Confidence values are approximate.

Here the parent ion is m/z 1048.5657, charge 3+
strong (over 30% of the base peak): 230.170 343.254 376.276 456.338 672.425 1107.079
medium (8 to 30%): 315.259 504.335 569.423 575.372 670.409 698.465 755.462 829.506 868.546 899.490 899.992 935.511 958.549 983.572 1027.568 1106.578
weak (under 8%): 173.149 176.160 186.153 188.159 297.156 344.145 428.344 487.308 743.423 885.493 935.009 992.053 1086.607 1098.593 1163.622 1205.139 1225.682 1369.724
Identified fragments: y1 +K(tmt) 376.276; y2 +Q 504.335; y3 +A 575.372; y4 +P 672.425; b1 +(tmt)-L 343.254; b2 +L 456.338; b3 +I 569.423; b4 +E 698.465; b5 +M 829.506; b6 +E 958.549; b7 +Q 1086.607; b13²⁺ 899.490; b14²⁺ +A 935.009; b17²⁺ +IDD 1106.578; y2-NH3 487.308; y5-CH4SO 755.462; y6-CH4SO 868.546; y7-CH4SO 983.572; y8-CH4SO 1098.593; b8-NH3 1225.682; a1 315.259; a2 428.344; internal PAQ 297.156; internal IDD 344.145; tag ion 230.170; b13²⁺+i 899.992; b14²⁺+i 935.511; b17²⁺+i 1107.079
Call: (tmt)-LLIEMEQRLEQGQAIDDLM(ox)PAQK(tmt)
P(correct): 0.99
Mods: a TMT 6/10/11-plex tag on the N-terminus, oxidation on M19 and a TMT 6/10/11-plex tag on K23
Intensity explained: 88%
Backbone bonds with an ion: 14 of 22
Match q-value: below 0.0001
Precursor neutral mass: 3142.675 Da

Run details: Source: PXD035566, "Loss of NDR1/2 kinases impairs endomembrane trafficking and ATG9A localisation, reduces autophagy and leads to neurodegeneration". The sample analysed here came from Mus musculus. Digestion of the proteins employed trypsin. Precursors were fragmented using HCD; instrument: Orbitrap Eclipse.